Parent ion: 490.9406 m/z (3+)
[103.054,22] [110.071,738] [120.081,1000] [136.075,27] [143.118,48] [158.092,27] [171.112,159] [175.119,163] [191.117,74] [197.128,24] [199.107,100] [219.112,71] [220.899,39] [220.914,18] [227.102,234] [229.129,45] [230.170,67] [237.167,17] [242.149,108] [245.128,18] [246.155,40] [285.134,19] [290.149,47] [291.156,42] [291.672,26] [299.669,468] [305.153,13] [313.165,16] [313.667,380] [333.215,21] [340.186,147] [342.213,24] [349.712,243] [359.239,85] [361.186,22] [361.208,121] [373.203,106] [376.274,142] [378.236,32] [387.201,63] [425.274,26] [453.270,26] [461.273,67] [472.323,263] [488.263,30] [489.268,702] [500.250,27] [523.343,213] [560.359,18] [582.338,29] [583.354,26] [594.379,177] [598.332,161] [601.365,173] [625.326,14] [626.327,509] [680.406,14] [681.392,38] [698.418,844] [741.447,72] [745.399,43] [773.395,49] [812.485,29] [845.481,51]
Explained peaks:
* 175.119 = y1
* 246.155 = y2
* 359.239 = y3
* 472.323 = y4
* 601.365 = y5
* 698.418 = y6
* 349.712 = y6++
* 845.481 = y7
* 361.208 = b1
* 489.268 = b2
* 626.327 = b3
* 313.667 = b3++
* 773.395 = b4
* 387.201 = b4++
* 500.250 = b6++
* 158.092 = y1-NH3
* 229.129 = y2-NH3
* 342.213 = y3-NH3
* 583.354 = y5-H2O
* 680.406 = y6-H2O
* 681.392 = y6-NH3
* 305.153 = b3-NH3++
* 333.215 = a1
* 461.273 = a2
* 598.332 = a3
* 745.399 = a4
* 199.107 = internal-PE-CO
* 227.102 = internal-PE
* 245.128 = internal-FP
* 285.134 = internal-HF
* 340.186 = internal-PEI
* 453.270 = internal-PEII
* 110.071 = immonium H
* 120.081 = immonium F
* 230.170 = intact tag
Possible identities:
* (tmt)-MQHFPEIIAR	secure, 99%
Molecular formula: C64[13C]4H108N17[15N]O16S
Mass error: -1.1 ppm
Cleavages seen: 9 of 9
Precursor neutral mass: 1469.800 Da
Stretches of unproven order: none

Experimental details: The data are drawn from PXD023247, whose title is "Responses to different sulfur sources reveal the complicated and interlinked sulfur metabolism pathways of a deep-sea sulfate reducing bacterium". Taxon: Oceanidesulfovibrio marinus. Experimental condition: run type: fraction series; strain: CS1; material: cells. Protease: trypsin. How were the spectra acquired? On Q Exactive Plus, using HCD.